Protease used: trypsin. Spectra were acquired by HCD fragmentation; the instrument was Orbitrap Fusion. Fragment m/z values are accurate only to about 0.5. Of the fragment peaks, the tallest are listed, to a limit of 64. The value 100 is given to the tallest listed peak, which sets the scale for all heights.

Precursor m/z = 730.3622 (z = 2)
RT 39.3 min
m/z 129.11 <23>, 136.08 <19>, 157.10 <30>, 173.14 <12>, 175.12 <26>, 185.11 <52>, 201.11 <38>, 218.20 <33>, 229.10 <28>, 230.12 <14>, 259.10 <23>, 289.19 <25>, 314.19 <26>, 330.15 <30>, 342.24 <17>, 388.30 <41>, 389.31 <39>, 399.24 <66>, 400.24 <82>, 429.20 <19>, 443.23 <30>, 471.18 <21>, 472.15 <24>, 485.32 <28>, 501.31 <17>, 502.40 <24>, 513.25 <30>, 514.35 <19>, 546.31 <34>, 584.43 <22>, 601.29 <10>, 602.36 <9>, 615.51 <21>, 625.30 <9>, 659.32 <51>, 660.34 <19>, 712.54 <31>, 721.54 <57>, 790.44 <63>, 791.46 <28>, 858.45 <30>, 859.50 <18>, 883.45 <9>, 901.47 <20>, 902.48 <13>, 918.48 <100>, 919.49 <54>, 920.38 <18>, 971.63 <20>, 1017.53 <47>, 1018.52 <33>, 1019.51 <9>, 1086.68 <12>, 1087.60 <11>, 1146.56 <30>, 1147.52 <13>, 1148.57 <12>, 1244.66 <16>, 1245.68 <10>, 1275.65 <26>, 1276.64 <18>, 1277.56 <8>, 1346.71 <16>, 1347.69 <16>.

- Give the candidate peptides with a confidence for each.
  IAEEVQMLQENR (prob. 99%)

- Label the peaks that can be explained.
  157.10: y1-H2O or a2, 175.12: y1, 185.11: b2, 289.19: y2, 314.19: b3, 400.24: y3-H2O, 443.23: b4, 546.31: y4, 659.32: y5, 660.34: y5 iso1, 721.54: parent-H2O^2, 790.44: y6, 791.46: y6 iso1, 901.47: y7-NH3, 902.48: y7-NH3 iso1, 918.48: y7, 919.49: y7 iso1, 1017.53: y8, 1018.52: y8 iso1, 1146.56: y9, 1147.52: y9 iso1, 1275.65: y10, 1276.64: y10 iso1, 1346.71: y11, 1347.69: y11 iso1

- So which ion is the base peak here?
  m/z 918.48 = y7; the last 7 residues (QMLQENR), charge 1+.

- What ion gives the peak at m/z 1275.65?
  The peak at m/z 1275.65 is y10: the last 10 residues (EEVQMLQENR), charge 1+.